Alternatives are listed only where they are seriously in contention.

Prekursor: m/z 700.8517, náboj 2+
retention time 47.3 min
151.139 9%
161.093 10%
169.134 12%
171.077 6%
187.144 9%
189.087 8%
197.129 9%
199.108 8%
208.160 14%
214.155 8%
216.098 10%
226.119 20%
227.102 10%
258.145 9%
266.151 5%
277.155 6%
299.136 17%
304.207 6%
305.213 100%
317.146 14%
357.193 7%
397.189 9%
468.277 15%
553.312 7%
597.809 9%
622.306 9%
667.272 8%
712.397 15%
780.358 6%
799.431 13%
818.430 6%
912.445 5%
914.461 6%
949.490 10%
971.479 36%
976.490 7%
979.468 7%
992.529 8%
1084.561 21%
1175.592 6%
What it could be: {"TSQLGDSPFYPGK[Label:2H(4)]": "very strong, 99%"}
Modifications: a SILAC label on K13; Calculated mass: 1399.6922 Da; Mass error: -2.4 ppm; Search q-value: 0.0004; Order taken from the database: T1-S2, P8-F9
Fragment assignments: y1 151.14, a2 161.09, b2-18 171.08, b2 189.09, y2 208.16, internal SQ 216.10, b3-18 299.14, y3 305.21, b3 317.15, y4 468.28, y11-18^2 597.81, y6 712.40, y7 799.43, y8 914.46, y9 971.48, y10 1084.56

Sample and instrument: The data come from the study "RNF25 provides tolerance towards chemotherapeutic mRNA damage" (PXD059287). The sample was obtained from Homo sapiens. The sample: strain: HAP1; material: cells; dose: 5 µM; time: 4 hours; extract: diGly (ubiquitin remnant) peptide enrichment. Digestion enzyme: trypsin. MS2 spectra: HCD, acquired on Q Exactive Plus.